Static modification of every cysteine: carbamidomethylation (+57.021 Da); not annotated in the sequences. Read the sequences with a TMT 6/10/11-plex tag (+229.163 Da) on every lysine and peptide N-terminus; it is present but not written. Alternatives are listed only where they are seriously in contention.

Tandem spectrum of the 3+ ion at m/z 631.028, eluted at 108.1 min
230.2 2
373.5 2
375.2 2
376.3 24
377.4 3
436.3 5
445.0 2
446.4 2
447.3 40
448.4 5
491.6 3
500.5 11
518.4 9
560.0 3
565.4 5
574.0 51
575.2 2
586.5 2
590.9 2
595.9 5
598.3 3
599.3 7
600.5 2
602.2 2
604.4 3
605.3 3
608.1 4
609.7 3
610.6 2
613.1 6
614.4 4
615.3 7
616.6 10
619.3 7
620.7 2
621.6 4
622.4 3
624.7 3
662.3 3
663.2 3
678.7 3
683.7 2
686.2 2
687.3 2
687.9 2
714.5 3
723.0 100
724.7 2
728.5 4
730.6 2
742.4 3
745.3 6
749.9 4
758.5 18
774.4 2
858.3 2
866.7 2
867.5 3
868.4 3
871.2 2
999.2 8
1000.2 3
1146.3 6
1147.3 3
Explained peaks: y1 +K at 376.3 | y2 +A at 447.3 | y3 +A at 518.4 | y5 +IN at 745.3 | b5 at 742.4 | b6++ +E at 436.3 | b7++ +Q at 500.5 | b8++ +F at 574.0 | b10++ +IN at 687.3 | b11++ +A at 723.0 | b12++ +A at 758.5 | y4-NH3 at 615.3 | y1 isotope at 377.4 | y2 isotope at 448.4
First choice: VLEGNEQFINAAK
Match probability: 99%
Molecular formula: C79[13C]8H141N19[15N]2O25; Calculated mass: 1890.0617 Da; Explained intensity: 63%; Cleavages seen: 7 of 12; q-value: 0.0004; Neutral mass: 1890.062 Da; Residues the ladder does not order: V1-N5, I9-N10

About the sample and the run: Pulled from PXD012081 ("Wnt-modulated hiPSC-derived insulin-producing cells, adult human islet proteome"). Species: Homo sapiens. Protease: trypsin. These are CID spectra acquired on Orbitrap Fusion. Fragment masses are of low resolution, good to about 0.5 m/z.